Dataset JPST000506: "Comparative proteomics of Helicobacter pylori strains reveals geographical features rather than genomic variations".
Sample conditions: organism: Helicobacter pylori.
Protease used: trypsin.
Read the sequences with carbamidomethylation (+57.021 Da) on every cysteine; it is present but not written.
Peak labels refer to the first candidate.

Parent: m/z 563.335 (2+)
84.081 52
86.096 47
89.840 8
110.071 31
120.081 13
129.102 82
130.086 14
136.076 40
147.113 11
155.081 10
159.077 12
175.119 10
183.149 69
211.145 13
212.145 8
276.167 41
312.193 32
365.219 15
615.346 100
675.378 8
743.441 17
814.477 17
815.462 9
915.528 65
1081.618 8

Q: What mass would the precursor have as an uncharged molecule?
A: By the relation M = (m/z − 1.00728) × 2, M is 1124.655 Da.

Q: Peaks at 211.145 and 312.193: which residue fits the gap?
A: A gap of 101.048 fits threonine (T), residue mass 101.048.

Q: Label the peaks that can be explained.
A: 615.346 is y5, 183.149 is a2, 915.528 is y8, 84.081 is Imm-K-NH3, 86.096 is Imm-L/I, 276.167 is y2, 312.193 is b3, 743.441 is y6, 814.477 is y7, 365.219 is b4-H2O, 211.145 is b2, 175.119 is y1

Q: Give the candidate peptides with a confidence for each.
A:
- PLTAKPLETR (secure, 99%)

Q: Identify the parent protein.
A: Large ribosomal subunit protein uL16 (rplP, P56041, Helicobacter pylori), residues 73 to 82.

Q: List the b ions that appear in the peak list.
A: b2 and b3.

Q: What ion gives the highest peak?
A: It is y5 at m/z 615.346: the last 5 residues (PLETR), charge 1+.

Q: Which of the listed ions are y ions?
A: y1, y2, y5, y6, y7 and y8.